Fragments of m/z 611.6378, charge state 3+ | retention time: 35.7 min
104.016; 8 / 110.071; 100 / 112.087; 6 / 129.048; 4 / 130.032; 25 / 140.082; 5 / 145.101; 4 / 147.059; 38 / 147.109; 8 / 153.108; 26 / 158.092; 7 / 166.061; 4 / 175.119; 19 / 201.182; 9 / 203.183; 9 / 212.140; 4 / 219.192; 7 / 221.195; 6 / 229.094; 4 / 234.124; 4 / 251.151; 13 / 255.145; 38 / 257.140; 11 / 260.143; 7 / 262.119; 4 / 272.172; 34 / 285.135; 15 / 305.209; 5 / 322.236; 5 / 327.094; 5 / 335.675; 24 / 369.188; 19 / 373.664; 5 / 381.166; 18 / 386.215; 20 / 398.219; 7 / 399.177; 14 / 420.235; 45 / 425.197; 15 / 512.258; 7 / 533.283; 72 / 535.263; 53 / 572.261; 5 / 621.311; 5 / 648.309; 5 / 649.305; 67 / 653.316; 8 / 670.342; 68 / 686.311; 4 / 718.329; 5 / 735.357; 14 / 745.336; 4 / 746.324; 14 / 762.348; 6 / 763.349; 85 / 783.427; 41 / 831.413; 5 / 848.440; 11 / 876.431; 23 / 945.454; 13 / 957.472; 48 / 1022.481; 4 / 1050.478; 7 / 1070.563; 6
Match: (itraq8)-DDNNLC(pam)LHFNPR 90%
Calculated monoisotopic mass: 1831.8942 Da; Mass error: -1.4 ppm; Share of listed intensity explained: 80%; Bond coverage: 11 of 11; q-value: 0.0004; Precursor neutral mass: 1831.892 Da; Residues whose order the peaks leave open: none
Fragment annotation: imm(H) 110.071 | imm(R-17) 112.087 | y1-17 158.092 | y1 175.119 | int(NN) 229.094 | int(FN-28) 234.124 | int(LH) 251.151 | y2-17 255.145 | int(HF-28) 257.140 | int(FN) 262.119 | y2 272.172 | int(HF) 285.135 | y5(2+) 335.675 | y3-17 369.188 | y3 386.215 | int(LHF) 398.219 | int(HFN) 399.177 | b1 420.235 | int(C(pam)LH) 425.197 | int(LHFN) 512.258 | y4 533.283 | b2 535.263 | int(C(pam)LHF) 572.261 | a3 621.311 | b3 649.305 | y5-17 653.316 | y5 670.342 | a4 735.357 | b4-18 745.336 | b4-17 746.324 | b4 763.349 | y6 783.427 | a5 848.440 | b5 876.431 | y7 957.472 | a6 1022.481 | b6 1050.478 | y8 1070.563

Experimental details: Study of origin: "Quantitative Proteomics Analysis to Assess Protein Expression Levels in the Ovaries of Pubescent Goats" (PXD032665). This one is from Capra hircus. Sample conditions: strain: Anhui white goat; material: ovary; itraq mix: prepubertal and pubertal ovaries. Cleavage enzyme: trypsin. The mass spectrometer used for acquisition was Q Exactive HF.